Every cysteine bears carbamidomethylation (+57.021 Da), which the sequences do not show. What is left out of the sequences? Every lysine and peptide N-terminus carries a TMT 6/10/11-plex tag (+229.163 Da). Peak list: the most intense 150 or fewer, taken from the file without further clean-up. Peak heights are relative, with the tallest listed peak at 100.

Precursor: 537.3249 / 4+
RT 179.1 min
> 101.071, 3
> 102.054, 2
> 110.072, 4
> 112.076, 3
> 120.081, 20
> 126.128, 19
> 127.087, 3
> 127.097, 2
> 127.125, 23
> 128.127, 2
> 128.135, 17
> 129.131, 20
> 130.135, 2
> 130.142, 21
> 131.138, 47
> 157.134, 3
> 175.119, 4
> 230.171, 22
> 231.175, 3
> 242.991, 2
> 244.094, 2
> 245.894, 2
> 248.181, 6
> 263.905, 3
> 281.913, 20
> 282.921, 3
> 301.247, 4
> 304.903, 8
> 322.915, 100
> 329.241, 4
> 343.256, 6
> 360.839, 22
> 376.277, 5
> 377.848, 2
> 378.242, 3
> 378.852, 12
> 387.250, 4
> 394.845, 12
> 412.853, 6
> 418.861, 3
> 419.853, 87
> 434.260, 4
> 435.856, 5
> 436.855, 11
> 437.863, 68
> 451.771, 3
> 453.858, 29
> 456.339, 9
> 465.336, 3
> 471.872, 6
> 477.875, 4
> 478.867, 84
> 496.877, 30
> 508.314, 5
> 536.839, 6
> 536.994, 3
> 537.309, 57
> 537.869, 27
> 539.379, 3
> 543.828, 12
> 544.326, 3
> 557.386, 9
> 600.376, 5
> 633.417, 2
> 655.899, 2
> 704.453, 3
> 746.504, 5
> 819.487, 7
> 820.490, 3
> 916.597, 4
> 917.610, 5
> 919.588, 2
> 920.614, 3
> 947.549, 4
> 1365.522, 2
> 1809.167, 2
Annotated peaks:
101.07 → imm Q
102.05 → imm E
120.08 → imm F
126.13 → tag reporter
127.13 → tag reporter
128.13 → tag reporter
128.14 → tag reporter
129.13 → tag reporter
130.14 → tag reporter
130.14 → tag reporter
131.14 → tag reporter
175.12 → y1
230.17 → intact tag
231.18 → intact tag iso1
343.26 → b1
378.24 → y5-18^2+
387.25 → y5^2+
451.77 → y6^2+
456.34 → b2
508.31 → y7^2+
539.38 → b3-18
543.83 → y8^2+
544.33 → y8^2+ iso1
557.39 → b3
600.38 → y9^2+
655.90 → y10-17^2+
704.45 → b4
819.49 → b5
820.49 → b5 iso1
947.55 → b6
Ranked matches:
1. ILTFDQLALESPKGR (90%)
Mods: only the fixed ones
Elemental formula: C92[13C]8H166N22[15N]2O27
Error: +6.6 ppm
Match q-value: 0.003
Species: Mus musculus
Neutral mass: 2145.270 Da

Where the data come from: The specimen is from Mus musculus. The sample: strain: C3H/10T1/2; material: cell lysate; extract: 4xS1m aptamer RNA pulldown, RNase A eluate. The peptides result from digestion with trypsin. Spectra were acquired by HCD fragmentation; the instrument was LTQ Orbitrap Elite.